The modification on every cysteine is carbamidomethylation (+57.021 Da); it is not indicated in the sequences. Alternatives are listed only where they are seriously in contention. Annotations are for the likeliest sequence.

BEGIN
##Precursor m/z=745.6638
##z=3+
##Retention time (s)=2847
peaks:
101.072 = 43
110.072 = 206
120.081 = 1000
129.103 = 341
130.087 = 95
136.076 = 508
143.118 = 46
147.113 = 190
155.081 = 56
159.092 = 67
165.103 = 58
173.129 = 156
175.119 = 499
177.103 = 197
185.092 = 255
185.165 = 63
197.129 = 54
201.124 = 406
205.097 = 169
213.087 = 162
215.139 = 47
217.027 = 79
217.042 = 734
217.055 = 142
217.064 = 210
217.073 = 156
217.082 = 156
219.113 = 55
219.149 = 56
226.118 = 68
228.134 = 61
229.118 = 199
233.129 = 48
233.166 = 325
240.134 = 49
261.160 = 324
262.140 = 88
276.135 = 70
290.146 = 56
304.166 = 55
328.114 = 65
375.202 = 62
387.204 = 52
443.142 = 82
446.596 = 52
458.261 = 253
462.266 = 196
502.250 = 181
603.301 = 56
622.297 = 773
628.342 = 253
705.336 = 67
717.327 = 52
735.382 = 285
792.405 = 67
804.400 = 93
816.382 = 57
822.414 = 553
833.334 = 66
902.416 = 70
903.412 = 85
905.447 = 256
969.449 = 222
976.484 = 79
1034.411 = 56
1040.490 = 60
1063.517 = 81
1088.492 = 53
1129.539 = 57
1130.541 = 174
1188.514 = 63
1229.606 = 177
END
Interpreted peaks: [(175.119, "y1"), (462.266, "y4"), (622.297, "y5"), (735.382, "y6"), (822.414, "y7"), (969.449, "y8"), (1040.490, "y9"), (213.087, "b2"), (328.114, "b3"), (443.142, "b4"), (833.334, "b7"), (804.400, "y7-H2O"), (905.447, "y8-CH4SO"), (976.484, "y9-CH4SO"), (1063.517, "y10-CH4SO"), (185.092, "a2"), (101.072, "imm Q"), (120.081, "imm F")]
Best candidate: DPDDDKFFQSAM[+15.9949]SICSSLR (secure, 99%)
PTMs: oxidation on M12; Precursor mass error: +3.4 ppm; Protein match: Small ribosomal subunit protein mS39 (PTCD3, Q96EY7); Location: 409-427; Organism: Homo sapiens; Precursor neutral mass: 2233.970 Da; Order not fixed by the main ion series: D1-P2, D5-F7, F8-S10, S16-L18

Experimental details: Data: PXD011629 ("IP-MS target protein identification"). Experimental condition: material: SDS-PAGE gel band of immunoprecipitate; treatment: immunoprecipitation with monoclonal antibody; extract: antibody pull-down, in-gel digest. Digestion of the proteins employed trypsin. Precursors were fragmented using HCD.